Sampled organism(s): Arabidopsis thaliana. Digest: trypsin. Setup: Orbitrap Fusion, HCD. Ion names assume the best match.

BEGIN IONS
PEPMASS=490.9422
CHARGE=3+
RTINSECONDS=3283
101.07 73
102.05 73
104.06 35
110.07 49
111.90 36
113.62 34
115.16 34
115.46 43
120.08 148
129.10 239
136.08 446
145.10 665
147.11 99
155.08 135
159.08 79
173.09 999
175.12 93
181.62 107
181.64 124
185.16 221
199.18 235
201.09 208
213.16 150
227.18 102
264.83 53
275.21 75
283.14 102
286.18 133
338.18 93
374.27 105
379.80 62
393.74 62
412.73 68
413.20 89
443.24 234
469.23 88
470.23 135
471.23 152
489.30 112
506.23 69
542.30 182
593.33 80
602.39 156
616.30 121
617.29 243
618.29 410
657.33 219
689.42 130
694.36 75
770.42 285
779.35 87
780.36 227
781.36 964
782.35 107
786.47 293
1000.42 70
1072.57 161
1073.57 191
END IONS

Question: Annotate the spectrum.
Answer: 173.09: b2, 145.10: a2, 786.47: y7, 129.10: y1-H2O, 1073.57: y10 isotope, 1072.57: y10, 602.39: y5, 155.08: b2-H2O, 286.18: b3, 689.42: y6, 489.30: y4, 374.27: y3, 147.11: y1, 413.20: internal-PSID, 593.33: y11²⁺, 275.21: y2, 393.74: y7²⁺

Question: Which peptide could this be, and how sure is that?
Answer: TALLGDNPSIDVKK, 99%

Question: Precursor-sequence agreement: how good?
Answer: Theory gives m/z 490.9436; the error is then -2.8 ppm.

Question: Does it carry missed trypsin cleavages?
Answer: 1; cleavage was missed after K13.